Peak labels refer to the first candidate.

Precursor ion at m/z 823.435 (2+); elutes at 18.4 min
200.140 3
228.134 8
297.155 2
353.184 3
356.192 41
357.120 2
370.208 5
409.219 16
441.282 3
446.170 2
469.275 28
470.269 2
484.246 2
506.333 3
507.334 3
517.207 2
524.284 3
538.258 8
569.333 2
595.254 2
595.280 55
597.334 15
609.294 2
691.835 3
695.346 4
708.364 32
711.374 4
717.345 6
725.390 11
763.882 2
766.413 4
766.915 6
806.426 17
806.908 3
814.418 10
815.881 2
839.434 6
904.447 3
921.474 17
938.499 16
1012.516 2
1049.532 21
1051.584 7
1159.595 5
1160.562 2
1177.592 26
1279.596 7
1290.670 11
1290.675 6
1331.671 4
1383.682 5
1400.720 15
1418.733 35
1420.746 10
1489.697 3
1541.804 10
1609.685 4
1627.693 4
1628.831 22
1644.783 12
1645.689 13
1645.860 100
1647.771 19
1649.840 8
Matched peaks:
m/z 409.219: y3
m/z 538.258: y4
m/z 595.280: y5
m/z 708.364: y6
m/z 921.474: y8
m/z 1049.532: y9
m/z 1177.592: y10
m/z 1290.675: y11
m/z 1418.733: y12
m/z 766.413: y13++
m/z 228.134: b2
m/z 356.192: b3
m/z 469.275: b4
m/z 597.334: b5
m/z 725.390: b6
m/z 839.434: b7
m/z 938.499: b8
m/z 1051.584: b9
m/z 904.447: y8-NH3
m/z 1160.562: y10-NH3
m/z 1400.720: y12-H2O
m/z 200.140: a2
m/z 441.282: a4
m/z 1645.860: prec
m/z 370.208: int. QIQ
m/z 484.246: int. IQQN
m/z 766.915: y13++ 13C
Proposed sequence: NLQIQQNVIGESFR
Confidence: very strong, 99%
Calculated mass: 1644.8584 Da
Intensity explained: 69%
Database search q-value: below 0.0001
From protein: GDP-L-fucose synthase (fcl, B2URI8)
Protein positions: 84-97

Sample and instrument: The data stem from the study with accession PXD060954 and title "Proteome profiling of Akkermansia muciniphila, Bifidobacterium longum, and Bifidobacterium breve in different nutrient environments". Species of origin: Akkermansia muciniphila ATCC BAA-835. The digestion used trypsin. Recorded on timsTOF Pro.